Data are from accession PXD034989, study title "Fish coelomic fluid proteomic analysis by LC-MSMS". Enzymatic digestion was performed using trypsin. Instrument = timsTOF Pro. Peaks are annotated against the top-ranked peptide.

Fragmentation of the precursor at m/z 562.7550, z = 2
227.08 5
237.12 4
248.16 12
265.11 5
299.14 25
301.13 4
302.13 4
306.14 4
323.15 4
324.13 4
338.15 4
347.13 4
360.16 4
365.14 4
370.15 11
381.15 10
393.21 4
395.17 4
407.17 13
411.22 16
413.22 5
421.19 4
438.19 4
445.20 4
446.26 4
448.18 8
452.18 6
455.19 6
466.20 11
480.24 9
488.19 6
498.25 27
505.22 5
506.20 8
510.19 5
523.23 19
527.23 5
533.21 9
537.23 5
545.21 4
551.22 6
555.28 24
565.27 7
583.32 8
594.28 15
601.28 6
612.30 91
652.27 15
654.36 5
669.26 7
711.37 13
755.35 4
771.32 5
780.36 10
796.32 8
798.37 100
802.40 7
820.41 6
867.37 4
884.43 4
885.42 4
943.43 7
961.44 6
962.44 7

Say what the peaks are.
248.16 y2
411.22 y3
498.25 y4
555.28 y5
612.30 y6
798.37 y7
961.44 y8
393.21 y3-H2O
480.24 y4-H2O
594.28 y6-H2O
780.36 y7-H2O
943.43 y8-H2O
299.14 a2
301.13 internal-WGG
365.14 internal-GGSY
407.17 internal-YWG
962.44 y8 13C

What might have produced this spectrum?
YYWGGSYTK (almost certain, 99%)

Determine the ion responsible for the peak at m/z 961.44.
m/z 961.44, ion y8, the last 8 residues (YWGGSYTK), charge 1+.

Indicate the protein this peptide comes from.
Fibrinogen beta chain (fgb, A0A6P6JKQ8, Carassius auratus), residues 441 to 449; the same sequence is also encoded elsewhere (other genes: 7).

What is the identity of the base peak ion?
m/z 798.37 = y7; the last 7 residues (WGGSYTK), charge 1+.

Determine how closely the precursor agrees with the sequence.
Compared with the calculated m/z (562.7560), the error amounts to -1.8 ppm.